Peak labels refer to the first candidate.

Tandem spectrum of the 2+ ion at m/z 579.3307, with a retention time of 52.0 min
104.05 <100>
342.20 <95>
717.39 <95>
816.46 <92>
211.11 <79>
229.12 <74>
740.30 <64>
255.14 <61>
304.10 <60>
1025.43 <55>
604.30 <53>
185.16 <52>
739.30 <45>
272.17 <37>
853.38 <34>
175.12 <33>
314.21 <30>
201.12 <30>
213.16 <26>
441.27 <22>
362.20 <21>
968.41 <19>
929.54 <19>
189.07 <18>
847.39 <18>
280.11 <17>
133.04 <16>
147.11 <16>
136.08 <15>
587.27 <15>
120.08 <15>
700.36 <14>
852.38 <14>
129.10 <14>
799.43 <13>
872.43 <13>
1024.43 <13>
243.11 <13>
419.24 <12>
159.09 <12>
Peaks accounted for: 129.10 [y1-H2O], 147.11 [y1], 185.16 [int VI-CO], 201.12 [a2], 211.11 [b2-H2O], 213.16 [int VI], 229.12 [b2], 243.11 [int NQ], 314.21 [a3], 342.20 [b3], 362.20 [y3], 441.27 [b4], 587.27 [y5-NH3], 604.30 [y5], 700.36 [y6-NH3], 717.39 [y6], 799.43 [y7-NH3], 816.46 [y7], 929.54 [y8]
Peptide call: [+42.0106]-SVIVLNQNTK
Probability: 99%
Calculated mass: 1156.6452 Da
Error: +1.4 ppm
Cleavages seen: 6 of 9
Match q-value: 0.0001
From protein: T-complex protein 1 subunit gamma (LOC116306122, A0A6P8IY04)
Stretches of unproven order: S1-V2, N6-Q7, N8-T9

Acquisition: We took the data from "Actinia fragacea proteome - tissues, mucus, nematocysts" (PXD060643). The sample was sourced from Actinia fragacea. Conditions of this sample: material: nematocysts; extract: SDT buffer protein extract, trypsin digest. Proteins were proteolysed with trypsin. Mass spectrometer: Q Exactive HF.